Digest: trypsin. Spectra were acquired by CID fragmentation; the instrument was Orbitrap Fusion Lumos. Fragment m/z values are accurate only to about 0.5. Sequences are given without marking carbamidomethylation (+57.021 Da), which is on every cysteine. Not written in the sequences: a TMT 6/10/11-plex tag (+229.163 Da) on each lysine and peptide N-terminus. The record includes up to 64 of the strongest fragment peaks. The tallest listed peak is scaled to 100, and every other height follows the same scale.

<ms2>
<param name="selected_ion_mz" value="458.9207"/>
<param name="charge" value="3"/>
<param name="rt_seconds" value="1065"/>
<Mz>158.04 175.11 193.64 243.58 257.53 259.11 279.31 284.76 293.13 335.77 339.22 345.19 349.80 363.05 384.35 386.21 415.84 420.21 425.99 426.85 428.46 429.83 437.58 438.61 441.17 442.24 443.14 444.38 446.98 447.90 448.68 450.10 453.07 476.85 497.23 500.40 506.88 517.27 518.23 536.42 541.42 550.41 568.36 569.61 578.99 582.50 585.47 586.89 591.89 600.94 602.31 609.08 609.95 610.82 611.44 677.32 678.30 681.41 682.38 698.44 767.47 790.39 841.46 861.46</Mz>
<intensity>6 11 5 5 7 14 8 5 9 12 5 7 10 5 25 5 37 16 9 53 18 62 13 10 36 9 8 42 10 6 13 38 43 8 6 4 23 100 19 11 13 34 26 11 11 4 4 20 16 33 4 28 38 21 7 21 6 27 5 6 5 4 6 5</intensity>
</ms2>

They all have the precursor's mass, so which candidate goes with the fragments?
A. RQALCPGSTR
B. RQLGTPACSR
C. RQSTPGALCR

A, sequence RQALCPGSTR. Totals of matched b and y ions: 20 for A, 8 for B and 8 for C.

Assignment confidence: very high
Matched peaks: 158.04 -> y1-NH3 | 175.11 -> y1 | 193.64 -> b1²⁺ | 259.11 -> y5²⁺ or y2-NH3 | 293.13 -> b3²⁺ | 339.22 -> y6²⁺ | 345.19 -> y3-H2O | 349.80 -> b4²⁺ | 363.05 -> y3 | 386.21 -> b1 | 420.21 -> y4 | 429.83 -> b5²⁺ | 453.07 -> p-H2O³⁺ | 497.23 -> b2-NH3 | 506.88 -> b7²⁺ | 517.27 -> y5 | 518.23 -> y5 M+1 | 541.42 -> b8-H2O²⁺ | 550.41 -> b8²⁺ | 568.36 -> b3-NH3 | 585.47 -> b3 | 591.89 -> b9-H2O²⁺ | 600.94 -> b9²⁺ | 677.32 -> y6 | 678.30 -> y6 M+1 | 681.41 -> b4-NH3 | 682.38 -> b4-NH3 M+1 | 698.44 -> b4 | 790.39 -> y7 | 841.46 -> b5-NH3 | 861.46 -> y8